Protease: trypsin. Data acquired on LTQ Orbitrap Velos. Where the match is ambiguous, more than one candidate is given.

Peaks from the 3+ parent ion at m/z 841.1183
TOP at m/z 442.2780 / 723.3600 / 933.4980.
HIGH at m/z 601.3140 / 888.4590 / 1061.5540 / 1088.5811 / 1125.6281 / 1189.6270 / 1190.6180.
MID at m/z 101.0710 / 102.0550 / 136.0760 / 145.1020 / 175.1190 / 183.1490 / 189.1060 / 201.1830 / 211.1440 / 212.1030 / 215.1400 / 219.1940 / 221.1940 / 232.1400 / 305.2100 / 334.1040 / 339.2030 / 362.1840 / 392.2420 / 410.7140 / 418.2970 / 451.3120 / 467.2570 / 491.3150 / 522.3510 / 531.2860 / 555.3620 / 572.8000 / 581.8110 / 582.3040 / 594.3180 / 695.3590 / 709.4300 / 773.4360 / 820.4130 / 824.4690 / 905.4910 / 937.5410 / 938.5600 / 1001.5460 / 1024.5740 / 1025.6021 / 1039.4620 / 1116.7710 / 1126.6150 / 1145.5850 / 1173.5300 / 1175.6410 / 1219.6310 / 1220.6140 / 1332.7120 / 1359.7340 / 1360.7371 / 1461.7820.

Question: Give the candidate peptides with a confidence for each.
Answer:
* [iTRAQ8plex]-SVCEPLQTGITSIDAM[Oxidation]IPIGR (firm)

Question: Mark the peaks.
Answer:
101.0710 imm. Q
102.0550 imm. E
175.1190 y1
183.1490 internal PL-CO
211.1440 internal PL
215.1400 internal IT
232.1400 y2
305.2100 intact tag
334.1040 internal DAM[Oxidation]
339.2030 internal PLQ
392.2420 b1
442.2780 y4
491.3150 b2
555.3620 y5
594.3180 b3
723.3600 b4
773.4360 y7
820.4130 b5
888.4590 y8
933.4980 b6
937.5410 y9-CH4SO
1001.5460 y9
1024.5740 y10-CH4SO
1061.5540 b7
1088.5811 y10
1125.6281 y11-CH4SO
1145.5850 b8-NH3
1189.6270 y11
1219.6310 b9
1332.7120 b10
1359.7340 y13
1360.7371 y13+i